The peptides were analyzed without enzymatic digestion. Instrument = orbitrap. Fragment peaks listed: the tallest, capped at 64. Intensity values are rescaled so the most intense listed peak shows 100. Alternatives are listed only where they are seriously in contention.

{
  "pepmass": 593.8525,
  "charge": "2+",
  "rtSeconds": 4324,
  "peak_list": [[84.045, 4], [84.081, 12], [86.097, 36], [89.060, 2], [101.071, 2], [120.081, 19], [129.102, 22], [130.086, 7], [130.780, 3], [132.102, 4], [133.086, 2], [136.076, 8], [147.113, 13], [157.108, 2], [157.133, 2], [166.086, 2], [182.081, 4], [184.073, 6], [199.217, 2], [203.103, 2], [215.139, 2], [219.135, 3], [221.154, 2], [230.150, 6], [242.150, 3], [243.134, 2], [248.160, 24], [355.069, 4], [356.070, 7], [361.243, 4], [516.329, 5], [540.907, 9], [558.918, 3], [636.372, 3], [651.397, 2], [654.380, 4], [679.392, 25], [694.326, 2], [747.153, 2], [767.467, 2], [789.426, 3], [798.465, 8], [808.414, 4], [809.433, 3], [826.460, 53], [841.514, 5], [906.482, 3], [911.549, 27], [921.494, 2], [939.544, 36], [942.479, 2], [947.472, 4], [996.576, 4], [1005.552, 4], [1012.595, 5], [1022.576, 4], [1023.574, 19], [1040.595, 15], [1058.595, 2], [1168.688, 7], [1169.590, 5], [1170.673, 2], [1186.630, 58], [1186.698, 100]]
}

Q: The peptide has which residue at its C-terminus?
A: It is lysine (K).

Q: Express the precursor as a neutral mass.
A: Result 1185.690 Da; calc: (m/z − 1.00728) × 2.

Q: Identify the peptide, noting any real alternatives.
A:
- RIFVYFITK (confidence 99%)

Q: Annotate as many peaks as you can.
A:
* 84.081 = imm(K-NH3)
* 86.097 = imm(L/I)
* 120.081 = imm(F)
* 129.102 = y1-H2O
* 130.086 = y1-NH3
* 136.076 = imm(Y)
* 147.113 = y1
* 215.139 = int IT
* 230.150 = y2-H2O
* 248.160 = y2
* 361.243 = y3
* 516.329 = b4
* 651.397 = a5
* 679.392 = b5
* 798.465 = a6
* 809.433 = b6-NH3
* 826.460 = b6
* 911.549 = a7
* 939.544 = b7
* 1012.595 = a8
* 1022.576 = b8-H2O
* 1023.574 = b8-NH3
* 1040.595 = b8
* 1186.698 = prec

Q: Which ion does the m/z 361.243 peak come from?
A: The peak at m/z 361.243 is the ion y3, which here means the last 3 residues (ITK), charge 1+.